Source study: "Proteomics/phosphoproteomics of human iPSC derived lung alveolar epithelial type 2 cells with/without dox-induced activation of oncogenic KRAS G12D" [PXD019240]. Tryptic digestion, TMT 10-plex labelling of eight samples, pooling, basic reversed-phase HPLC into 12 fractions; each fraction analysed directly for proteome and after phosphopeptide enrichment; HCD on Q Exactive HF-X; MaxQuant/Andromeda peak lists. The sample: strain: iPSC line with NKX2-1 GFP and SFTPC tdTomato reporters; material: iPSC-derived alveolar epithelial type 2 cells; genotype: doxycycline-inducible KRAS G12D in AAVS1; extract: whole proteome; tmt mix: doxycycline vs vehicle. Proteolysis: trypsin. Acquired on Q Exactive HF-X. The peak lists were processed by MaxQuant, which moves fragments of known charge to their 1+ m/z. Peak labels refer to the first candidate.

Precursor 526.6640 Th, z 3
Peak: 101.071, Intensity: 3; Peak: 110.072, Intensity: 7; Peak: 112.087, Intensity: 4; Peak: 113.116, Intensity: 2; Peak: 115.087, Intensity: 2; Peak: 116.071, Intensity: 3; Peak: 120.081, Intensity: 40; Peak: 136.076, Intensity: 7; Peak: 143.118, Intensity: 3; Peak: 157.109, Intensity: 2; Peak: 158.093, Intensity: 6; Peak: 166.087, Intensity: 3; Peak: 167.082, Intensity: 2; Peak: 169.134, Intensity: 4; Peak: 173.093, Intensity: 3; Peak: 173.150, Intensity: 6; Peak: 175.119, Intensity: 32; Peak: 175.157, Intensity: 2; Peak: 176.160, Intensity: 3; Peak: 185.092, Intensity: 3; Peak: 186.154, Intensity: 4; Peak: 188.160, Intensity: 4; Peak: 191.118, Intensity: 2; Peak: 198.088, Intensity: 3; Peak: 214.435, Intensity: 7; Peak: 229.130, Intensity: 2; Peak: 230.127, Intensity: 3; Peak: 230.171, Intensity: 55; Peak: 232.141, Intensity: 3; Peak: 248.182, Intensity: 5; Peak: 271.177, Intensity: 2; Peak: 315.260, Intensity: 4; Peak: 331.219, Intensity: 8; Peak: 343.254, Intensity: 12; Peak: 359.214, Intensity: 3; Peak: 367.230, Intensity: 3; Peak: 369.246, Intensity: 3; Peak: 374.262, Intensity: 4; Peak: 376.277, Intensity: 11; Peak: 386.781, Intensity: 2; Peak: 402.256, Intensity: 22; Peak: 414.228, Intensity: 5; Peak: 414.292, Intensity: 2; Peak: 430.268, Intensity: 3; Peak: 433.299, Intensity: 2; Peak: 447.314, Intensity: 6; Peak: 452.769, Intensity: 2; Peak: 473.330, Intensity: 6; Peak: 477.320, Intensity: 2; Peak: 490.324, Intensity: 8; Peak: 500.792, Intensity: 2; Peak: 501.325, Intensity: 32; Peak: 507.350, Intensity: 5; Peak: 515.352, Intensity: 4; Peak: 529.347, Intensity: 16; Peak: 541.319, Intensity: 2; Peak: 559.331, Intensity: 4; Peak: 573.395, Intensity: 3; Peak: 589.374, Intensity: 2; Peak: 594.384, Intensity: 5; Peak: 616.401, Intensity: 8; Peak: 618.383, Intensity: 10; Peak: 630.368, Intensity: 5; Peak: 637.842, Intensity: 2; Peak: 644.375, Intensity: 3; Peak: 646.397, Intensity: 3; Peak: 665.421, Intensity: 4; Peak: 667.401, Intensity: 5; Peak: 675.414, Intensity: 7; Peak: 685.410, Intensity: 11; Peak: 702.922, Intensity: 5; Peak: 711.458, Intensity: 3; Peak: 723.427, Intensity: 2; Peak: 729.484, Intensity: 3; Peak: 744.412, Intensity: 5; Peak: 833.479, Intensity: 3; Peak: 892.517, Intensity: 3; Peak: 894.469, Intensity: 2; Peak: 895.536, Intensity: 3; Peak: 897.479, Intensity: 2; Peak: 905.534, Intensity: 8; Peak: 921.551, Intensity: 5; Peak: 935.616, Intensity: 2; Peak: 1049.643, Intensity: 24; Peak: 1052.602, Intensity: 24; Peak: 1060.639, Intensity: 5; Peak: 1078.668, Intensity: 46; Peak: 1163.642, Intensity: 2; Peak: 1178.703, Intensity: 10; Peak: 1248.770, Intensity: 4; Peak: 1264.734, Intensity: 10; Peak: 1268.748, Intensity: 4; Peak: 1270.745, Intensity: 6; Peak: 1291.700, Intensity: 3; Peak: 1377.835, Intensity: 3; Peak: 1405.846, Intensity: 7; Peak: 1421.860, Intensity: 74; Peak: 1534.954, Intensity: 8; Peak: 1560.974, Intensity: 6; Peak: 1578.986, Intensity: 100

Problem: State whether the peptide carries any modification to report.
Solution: Yes, this peptide has a TMT 6/10/11-plex tag on the N-terminus and a TMT 6/10/11-plex tag on K9.

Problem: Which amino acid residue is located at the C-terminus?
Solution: Residue: arginine (R).

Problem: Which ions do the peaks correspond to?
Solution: y1 at 175.119; b1 at 331.219; b2 at 402.256; b3 at 501.325; b5 at 685.410; y1-H2O at 157.109; y1-NH3 at 158.093; y2-NH3 at 515.352; y3-NH3 at 616.401; y4-NH3 at 729.484; y7-NH3 at 1060.639; b5-H2O at 667.401; a2 at 374.262; a3 at 473.330; imm(R-NH3) at 112.087; imm(F) at 120.081; whole tag at 230.171

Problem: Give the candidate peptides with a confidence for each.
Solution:
  (tmt)-TAVPSFLTK(tmt)R: almost certain, 98%

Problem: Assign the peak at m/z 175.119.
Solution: m/z 175.119, ion y1, the last residue (R), charge 1+.

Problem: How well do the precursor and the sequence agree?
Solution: The computed m/z is 526.6642; the error is therefore -0.3 ppm.